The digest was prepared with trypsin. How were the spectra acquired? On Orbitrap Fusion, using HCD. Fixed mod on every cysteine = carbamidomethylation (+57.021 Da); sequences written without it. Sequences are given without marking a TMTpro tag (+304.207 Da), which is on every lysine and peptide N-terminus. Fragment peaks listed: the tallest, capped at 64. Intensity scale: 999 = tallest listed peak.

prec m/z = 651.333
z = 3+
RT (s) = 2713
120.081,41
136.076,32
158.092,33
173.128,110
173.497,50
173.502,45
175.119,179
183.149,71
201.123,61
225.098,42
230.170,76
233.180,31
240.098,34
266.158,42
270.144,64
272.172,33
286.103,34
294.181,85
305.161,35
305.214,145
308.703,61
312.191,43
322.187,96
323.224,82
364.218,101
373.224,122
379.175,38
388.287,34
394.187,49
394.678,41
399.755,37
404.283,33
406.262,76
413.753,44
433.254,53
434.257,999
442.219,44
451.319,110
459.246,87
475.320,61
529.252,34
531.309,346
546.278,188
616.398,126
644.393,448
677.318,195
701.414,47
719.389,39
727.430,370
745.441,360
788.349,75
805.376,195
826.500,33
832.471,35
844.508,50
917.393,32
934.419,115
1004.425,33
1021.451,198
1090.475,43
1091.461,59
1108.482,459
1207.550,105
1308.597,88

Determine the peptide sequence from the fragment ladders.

Neutral precursor mass: 1950.977 Da, from m/z 651.333 at charge 3+.

y series, read from the C-terminus, beginning at water plus a proton (19.018):
y1 175.119: +156.101 = R
y2 322.187: +147.068 = F
y3 459.246: +137.059 = H
y4 546.278: +87.032 = S
y5 677.318: +131.040 = M
y6 805.376: +128.058 = Q
y7 934.419: +129.043 = E
y8 1021.451: +87.032 = S
y9 1108.482: +87.031 = S
y10 1207.550: +99.068 = V
y11 1308.597: +101.047 = T
End of the y ladder to MH+: 643.39 = an unresolved gap

b series, N-terminal residue first, counted from a proton (1.007):
b1 434.257: +433.250 = E with the terminal +304.21
b2 531.309: +97.052 = P
b3 644.393: +113.084 = L/I
b4 745.441: +101.048 = T
b5 844.508: +99.067 = V

For the matched peptide, EPITVSSEQMSHFR, the calculated mass is 1950.979 Da. These steps cannot tell L from I.

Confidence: 99%
Fragment annotation: F immonium 120.08, y1-NH3 158.09, internal TV-CO 173.13, y1 175.12, internal TV 201.12, internal SH 225.10, internal PIT-H2O 294.18, y2-NH3 305.16, cleaved tag 305.21, internal PIT 312.19, y2 322.19, y6-H2O²⁺ 394.19, y6-NH3²⁺ 394.68, a1 406.26, b1 434.26, y3-NH3 442.22, y3 459.25, y4-NH3 529.25, b2 531.31, y4 546.28, a3 616.40, b3 644.39, y5 677.32, b4-H2O 727.43, b4 745.44, y6-NH3 788.35, y6 805.38, b5-H2O 826.50, b5 844.51, y7-NH3 917.39, y7 934.42, y8-NH3 1004.43, y8 1021.45, y9-H2O 1090.48, y9-NH3 1091.46, y9 1108.48, y10 1207.55, y11 1308.60